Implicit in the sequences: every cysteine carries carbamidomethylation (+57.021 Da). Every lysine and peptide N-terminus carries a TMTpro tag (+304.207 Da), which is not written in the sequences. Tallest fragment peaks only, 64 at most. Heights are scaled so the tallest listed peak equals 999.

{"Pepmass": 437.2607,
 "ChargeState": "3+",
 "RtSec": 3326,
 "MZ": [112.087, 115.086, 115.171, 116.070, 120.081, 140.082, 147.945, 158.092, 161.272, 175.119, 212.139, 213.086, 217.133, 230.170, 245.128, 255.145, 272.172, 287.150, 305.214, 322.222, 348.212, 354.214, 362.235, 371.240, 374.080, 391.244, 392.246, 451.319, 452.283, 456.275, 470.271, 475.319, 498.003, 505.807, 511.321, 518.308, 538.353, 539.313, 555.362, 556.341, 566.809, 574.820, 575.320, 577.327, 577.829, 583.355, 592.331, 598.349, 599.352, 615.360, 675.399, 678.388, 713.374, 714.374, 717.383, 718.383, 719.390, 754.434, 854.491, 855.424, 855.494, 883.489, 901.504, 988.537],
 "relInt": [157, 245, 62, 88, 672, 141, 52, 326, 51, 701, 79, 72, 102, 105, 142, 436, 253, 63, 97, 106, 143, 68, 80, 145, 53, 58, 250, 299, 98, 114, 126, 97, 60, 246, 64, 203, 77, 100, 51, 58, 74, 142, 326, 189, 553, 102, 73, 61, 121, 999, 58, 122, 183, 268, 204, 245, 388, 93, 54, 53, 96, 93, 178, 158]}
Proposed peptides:
1) SFRPFVPR, very strong
Modifications: only the fixed ones
Molecular formula: C56[13C]7H97N15[15N]2O13
Precursor error: -1.9 ppm
Cleavages seen: 7 of 7
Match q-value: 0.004
Neutral mass: 1308.760 Da
Residues whose order the peaks leave open: none
Ions assigned: 175.119 y1 +R, 272.172 y2 +P, 371.240 y3 +V, 518.308 y4 +F, 615.360 y5 +P, 392.246 b1 +S, 539.313 b2 +F, 348.212 b3^2+ +R, 470.271 b5^2+ +PF, 158.092 y1-NH3, 255.145 y2-NH3, 354.214 y3-NH3, 754.434 y6-NH3, 901.504 y7-NH3, 678.388 b3-NH3, 511.321 a2, 217.133 internal PF-CO, 245.128 internal PF, 112.087 imm(R-NH3), 120.081 imm(F), 305.214 cleaved tag

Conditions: The biological material was derived from Homo sapiens. Protease used: trypsin. Instrument: Orbitrap Exploris 480, HCD.